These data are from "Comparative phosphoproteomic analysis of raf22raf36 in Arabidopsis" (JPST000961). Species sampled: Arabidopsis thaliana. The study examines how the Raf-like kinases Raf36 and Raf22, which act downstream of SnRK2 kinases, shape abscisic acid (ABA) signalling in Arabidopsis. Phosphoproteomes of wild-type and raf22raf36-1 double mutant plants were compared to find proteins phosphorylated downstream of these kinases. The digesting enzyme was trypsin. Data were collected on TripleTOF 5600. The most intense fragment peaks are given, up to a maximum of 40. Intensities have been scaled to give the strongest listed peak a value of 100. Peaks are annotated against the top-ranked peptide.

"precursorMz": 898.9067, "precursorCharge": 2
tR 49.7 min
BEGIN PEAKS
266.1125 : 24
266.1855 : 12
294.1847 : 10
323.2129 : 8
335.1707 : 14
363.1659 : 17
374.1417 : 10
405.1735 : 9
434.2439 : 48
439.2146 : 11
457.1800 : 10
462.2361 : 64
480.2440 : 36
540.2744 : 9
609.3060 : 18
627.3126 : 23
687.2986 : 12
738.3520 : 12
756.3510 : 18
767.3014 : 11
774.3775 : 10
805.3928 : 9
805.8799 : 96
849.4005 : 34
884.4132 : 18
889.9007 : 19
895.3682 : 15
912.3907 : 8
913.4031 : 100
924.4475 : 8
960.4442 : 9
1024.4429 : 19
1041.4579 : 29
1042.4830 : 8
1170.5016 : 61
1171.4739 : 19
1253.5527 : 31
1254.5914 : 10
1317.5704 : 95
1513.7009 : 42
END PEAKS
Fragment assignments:
266.1125: b3-H2O
363.1659: b4-H2O
374.1417: int PEM[+15.9949]
439.2146: y3
462.2361: b5-H2O
480.2440: b5
540.2744: y4
609.3060: b6-H2O
627.3126: b6
687.2986: y5
738.3520: b7-H2O
756.3510: b7
805.8799: y13(2+)
849.4005: y7-CH4SO
884.4132: b8
889.9007: precursor-H2O(2+)
913.4031: y7
1024.4429: y8-NH3
1041.4579: y8
1170.5016: y9
1317.5704: y10
1513.7009: y12
Call: EGPPVFEQPEM[+15.9949]TYEK [confident]
Modifications: oxidation on M11; Precursor mass error: +0.8 ppm; Intensity explained: 76%; Bond coverage: 9 of 14; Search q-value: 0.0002